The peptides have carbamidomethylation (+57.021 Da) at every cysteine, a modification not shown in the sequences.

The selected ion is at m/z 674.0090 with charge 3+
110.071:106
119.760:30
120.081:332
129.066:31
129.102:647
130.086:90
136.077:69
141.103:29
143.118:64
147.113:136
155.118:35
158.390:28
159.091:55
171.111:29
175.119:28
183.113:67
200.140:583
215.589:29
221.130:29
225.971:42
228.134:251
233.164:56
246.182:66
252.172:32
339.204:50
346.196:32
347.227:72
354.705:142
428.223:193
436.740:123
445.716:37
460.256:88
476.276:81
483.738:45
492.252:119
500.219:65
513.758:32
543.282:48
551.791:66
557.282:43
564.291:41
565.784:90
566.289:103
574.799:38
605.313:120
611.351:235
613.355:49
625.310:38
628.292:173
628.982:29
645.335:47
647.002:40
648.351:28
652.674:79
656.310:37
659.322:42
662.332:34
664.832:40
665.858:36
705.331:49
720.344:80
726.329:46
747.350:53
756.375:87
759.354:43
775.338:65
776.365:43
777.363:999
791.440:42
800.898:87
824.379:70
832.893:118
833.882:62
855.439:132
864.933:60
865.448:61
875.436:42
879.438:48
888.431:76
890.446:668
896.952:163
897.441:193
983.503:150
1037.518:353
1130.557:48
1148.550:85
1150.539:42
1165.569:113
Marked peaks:
147.113	y1 +K
246.182	y2 +V
347.227	y3 +T
476.276	y4 +E
605.313	y5 +E
720.344	y6 +D
777.363	y7 +G
890.446	y8 +L
1037.518	y9 +F
1165.569	y10 +Q
705.331	y12++ +PM(ox)
832.893	y15++ +PTG
896.952	y16++ +K
228.134	b2 +NL
611.351	b6
354.705	b7++ +P
855.439	b8 +M(ox)
428.223	b8++
983.503	b9 +Q
492.252	b9++
1130.557	b10 +F
565.784	b10++
129.102	y1-H2O
130.086	y1-NH3
759.354	y7-H2O
1148.550	y10-NH3
800.898	y15-CH4SO++
824.379	y15-NH3++
888.431	y16-NH3++
339.204	b3-NH3
346.196	b7-NH3++
791.440	b8-CH4SO
483.738	b9-NH3++
557.282	b10-NH3++
200.140	a2
652.674	p-CH4SO+++
143.118	internal LG-CO
171.111	internal LG
500.219	internal PTGPM(ox)
120.081	imm. F
566.289	b10++ iso1
Peptide: NLKPTGPM(ox)QFLGDEETVK 99%
Modified residues: oxidation on M8 | Precursor mass error: +3.4 ppm | Intensity explained: 73% | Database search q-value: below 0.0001 | Observed mass: 2019.005 Da

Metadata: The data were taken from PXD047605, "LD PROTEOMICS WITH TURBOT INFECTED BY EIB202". Organism: Scophthalmus maximus. Conditions of this sample: material: liver lipid droplets; time: 48 hours post-injection; treatment: PBS injection (control). Enzyme used for proteolysis: trypsin. These are HCD spectra acquired on Q Exactive HF.